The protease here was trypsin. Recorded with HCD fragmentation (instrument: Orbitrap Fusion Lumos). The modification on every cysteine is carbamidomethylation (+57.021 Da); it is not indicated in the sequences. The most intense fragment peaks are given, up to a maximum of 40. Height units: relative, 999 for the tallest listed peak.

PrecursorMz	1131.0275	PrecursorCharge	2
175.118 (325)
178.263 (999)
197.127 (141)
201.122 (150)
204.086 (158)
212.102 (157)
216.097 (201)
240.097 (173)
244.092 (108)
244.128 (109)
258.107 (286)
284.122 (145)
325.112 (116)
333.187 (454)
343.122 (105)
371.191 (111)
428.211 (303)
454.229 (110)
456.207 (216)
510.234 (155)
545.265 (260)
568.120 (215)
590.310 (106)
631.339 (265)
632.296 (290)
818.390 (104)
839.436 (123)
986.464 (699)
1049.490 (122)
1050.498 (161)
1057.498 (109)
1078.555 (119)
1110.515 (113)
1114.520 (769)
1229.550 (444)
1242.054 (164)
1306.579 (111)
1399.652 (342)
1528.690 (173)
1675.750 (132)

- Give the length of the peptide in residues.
  Number of residues: 21.

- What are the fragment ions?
  y1 +R at 175.118 | y3 +GT at 333.187 | y5 +PD at 545.265 | y6 +S at 632.296 | y9 +PAW at 986.464 | y10 +A at 1057.498 | y11 +G at 1114.520 | y12 +N[+0.9840] at 1229.550 | y14 +GL at 1399.652 | y15 +E at 1528.690 | y16 +F at 1675.750 | b2 +EQ at 258.107 | b3 +I at 371.191 | b2-H2O at 240.097 | b4-H2O at 454.229 | internal-TN at 216.097 | internal-N[+0.9840]GA at 244.092

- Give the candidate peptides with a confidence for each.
  EQITNFEGLN[+0.9840]GAPAWSPDGTR (very high, 99%)

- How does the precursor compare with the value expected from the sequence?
  The computed m/z is 1131.0271; the error is therefore +0.4 ppm.

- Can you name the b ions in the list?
  b2 and b3.

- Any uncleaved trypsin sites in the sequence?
  No.

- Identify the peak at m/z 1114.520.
  Identity of m/z 1114.520: y11 - the last 11 residues (GAPAWSPDGTR), charge 1+.